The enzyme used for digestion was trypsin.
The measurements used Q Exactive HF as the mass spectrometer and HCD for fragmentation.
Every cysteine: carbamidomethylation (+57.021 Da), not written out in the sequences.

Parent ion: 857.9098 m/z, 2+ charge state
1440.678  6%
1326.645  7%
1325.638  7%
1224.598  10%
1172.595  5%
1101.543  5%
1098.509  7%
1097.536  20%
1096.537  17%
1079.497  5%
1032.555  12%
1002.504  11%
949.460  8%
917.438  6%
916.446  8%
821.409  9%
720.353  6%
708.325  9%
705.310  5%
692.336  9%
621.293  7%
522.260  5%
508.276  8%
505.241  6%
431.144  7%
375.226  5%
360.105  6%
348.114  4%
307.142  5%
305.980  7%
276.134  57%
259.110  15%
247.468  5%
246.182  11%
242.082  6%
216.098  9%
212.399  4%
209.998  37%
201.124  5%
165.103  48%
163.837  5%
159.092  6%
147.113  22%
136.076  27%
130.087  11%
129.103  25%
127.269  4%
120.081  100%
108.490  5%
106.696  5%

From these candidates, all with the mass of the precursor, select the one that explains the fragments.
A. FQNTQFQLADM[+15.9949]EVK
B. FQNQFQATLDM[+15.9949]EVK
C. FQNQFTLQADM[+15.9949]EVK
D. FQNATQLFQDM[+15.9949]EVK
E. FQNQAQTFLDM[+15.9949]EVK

Answer: A
b and y ions that find a matching peak: 12 for A, 7 for B, 9 for C, 7 for D and 7 for E.

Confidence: 99%
What each peak is: imm(F) 120.081, y1-H2O+ 129.103, y1-NH3+ 130.087, y1+ 147.113, internal NT 216.098, y2+ 246.182, b2-NH3+ 259.110, b2+ 276.134, y3+ 375.226, y4-NH3+ 505.241, y4+ 522.260, y6+ 708.325, y12++ 720.353, y7+ 821.409, y8+ 949.460, y9-NH3+ 1079.497, y9+ 1096.537, y9+ isotope 1097.536, y10+ 1224.598, y11+ 1325.638, y11+ isotope 1326.645